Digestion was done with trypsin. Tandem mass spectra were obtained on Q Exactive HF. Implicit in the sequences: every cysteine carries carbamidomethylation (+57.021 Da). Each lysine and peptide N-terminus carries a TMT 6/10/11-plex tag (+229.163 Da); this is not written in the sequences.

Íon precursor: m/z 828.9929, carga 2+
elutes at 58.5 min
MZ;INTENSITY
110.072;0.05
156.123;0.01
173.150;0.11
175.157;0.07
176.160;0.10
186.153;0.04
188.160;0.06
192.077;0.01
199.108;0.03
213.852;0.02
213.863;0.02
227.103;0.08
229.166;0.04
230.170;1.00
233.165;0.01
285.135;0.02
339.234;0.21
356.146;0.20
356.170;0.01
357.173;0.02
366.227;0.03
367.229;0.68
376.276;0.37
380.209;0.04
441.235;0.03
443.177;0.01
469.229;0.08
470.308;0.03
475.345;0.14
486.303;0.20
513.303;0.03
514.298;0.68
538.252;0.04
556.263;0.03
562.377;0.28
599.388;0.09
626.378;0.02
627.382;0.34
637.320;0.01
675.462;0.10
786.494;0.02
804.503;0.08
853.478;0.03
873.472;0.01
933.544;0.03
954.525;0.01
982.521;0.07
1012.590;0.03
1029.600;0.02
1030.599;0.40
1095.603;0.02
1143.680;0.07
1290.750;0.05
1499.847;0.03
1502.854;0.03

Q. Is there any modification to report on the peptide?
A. None to report.

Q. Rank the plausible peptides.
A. HFLPEEISVK (firm)

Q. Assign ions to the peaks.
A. H immonium = 110.072; internal PE-CO = 199.108; internal PE = 227.103; tag ion = 230.170; a1 = 339.234; internal PEE = 356.146; b1 = 367.229; y1 = 376.276; internal LPEE = 469.229; y2 = 475.345; a2 = 486.303; b2 = 514.298; internal PEEIS = 556.263; y3 = 562.377; a3 = 599.388; b3 = 627.382; y4 = 675.462; y5-H2O = 786.494; y5 = 804.503; b5 = 853.478; y6 = 933.544; a6 = 954.525; b6 = 982.521; y7-H2O = 1012.590; y7 = 1030.599; b7 = 1095.603; y8 = 1143.680; y9 = 1290.750

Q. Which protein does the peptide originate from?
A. Heat shock protein beta-6 (Hspb6, Q5EBG6), residues 82 to 91.